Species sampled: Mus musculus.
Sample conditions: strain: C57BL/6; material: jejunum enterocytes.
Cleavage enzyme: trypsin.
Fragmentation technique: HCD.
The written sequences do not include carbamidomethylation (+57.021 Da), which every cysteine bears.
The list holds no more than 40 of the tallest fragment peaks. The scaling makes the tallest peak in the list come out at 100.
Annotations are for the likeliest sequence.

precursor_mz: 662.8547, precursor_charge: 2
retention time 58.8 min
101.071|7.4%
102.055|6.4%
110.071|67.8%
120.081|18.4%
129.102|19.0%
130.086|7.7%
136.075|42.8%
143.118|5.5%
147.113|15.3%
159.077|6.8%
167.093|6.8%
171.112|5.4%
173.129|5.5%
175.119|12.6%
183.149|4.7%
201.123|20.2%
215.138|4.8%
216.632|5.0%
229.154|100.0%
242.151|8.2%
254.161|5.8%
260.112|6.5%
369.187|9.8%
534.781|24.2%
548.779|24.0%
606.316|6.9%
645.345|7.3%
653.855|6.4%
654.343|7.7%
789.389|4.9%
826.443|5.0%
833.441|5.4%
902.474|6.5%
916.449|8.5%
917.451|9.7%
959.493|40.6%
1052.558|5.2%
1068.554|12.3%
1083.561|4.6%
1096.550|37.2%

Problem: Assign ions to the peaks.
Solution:
229.154	y2
254.161	b2
369.187	b3
789.389	b7
902.474	b8
959.493	b9
1096.550	b10
548.779	b10^2+
1068.554	a10
653.855	prec-H2O^2+
654.343	prec-NH3^2+
143.118	LG-CO internal
171.112	LG internal
173.129	SL-CO internal
201.123	SL internal
110.071	H immonium
136.075	Y immonium

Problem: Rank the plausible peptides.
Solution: RPDLYGSLGHPL 0.99

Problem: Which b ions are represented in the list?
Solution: b2, b3, b7, b8, b9 and b10.